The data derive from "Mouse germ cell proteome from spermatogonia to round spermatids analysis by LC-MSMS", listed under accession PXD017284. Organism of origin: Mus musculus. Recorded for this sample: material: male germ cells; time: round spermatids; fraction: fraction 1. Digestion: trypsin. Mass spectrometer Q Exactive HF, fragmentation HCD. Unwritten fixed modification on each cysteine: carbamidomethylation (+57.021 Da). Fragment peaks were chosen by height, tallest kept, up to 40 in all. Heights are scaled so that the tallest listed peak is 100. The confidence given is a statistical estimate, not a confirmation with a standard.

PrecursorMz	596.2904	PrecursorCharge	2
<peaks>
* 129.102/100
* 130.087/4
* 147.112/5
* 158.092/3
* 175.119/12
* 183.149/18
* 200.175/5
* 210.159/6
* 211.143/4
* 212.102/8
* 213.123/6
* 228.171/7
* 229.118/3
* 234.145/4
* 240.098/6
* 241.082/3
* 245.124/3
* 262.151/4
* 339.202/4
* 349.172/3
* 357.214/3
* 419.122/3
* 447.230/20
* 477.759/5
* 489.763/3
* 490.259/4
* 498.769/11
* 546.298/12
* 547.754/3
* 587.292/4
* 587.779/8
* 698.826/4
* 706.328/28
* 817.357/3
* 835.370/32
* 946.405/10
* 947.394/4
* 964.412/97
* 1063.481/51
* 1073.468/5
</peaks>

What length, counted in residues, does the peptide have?
The peptide is 10 residues long.

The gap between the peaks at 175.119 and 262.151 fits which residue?
Difference 87.032, in line with serine (S) (residue mass 87.032).

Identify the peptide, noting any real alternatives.
KVEECVGQSR
Est. probability: 99%

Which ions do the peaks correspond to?
158.092 y1-NH3; 175.119 y1; 200.175 a2; 210.159 b2-H2O; 211.143 b2-NH3; 228.171 b2; 229.118 internal VE; 245.124 y2-NH3; 262.151 y2; 339.202 b3-H2O; 357.214 b3; 419.122 internal EEC; 447.230 y4; 546.298 y5; 587.292 p-H2O(2+); 587.779 p-NH3(2+); 706.328 y6; 817.357 y7-H2O; 835.370 y7; 946.405 y8-H2O; 947.394 y8-NH3; 964.412 y8; 1063.481 y9